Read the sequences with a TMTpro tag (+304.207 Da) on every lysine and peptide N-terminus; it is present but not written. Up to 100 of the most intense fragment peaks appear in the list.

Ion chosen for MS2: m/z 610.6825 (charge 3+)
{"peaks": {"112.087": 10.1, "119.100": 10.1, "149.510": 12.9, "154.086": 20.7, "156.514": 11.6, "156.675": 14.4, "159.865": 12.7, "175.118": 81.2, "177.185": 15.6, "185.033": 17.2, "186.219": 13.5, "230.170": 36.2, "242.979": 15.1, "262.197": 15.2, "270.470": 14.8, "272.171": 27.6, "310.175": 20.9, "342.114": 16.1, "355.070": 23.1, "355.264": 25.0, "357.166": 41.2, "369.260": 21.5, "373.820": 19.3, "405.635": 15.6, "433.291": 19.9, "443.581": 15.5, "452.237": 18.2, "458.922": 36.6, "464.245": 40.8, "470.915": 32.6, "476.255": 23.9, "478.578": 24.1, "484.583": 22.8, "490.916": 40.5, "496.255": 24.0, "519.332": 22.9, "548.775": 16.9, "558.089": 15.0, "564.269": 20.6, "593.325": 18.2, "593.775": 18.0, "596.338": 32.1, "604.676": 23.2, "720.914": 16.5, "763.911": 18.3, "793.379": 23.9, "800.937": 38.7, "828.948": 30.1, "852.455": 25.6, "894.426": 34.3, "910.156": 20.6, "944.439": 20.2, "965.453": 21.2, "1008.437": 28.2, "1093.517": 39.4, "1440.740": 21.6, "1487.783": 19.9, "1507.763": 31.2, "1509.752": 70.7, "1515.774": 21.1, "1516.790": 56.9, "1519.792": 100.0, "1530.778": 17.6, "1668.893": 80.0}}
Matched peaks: 112.09 imm. R-NH3, 175.12 y1+, 369.26 b1++, 433.29 b2++, 519.33 b4++, 564.27 y5+, 604.68 p-H2O+++, 720.91 b8++, 793.38 y7+, 894.43 y8+, 965.45 y9+, 1093.52 y10+
Ranked matches:
1. KQATTQSSSQR, 0.99
Mods: only the fixed ones
Molecular formula: C63[13C]14H134N20[15N]4O26
Theoretical neutral mass: 1829.0252 Da
Matched intensity: 20%

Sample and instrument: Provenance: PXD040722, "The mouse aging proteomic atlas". Source organism: Mus musculus. The sample was digested using trypsin. Instrument | Orbitrap Fusion Lumos.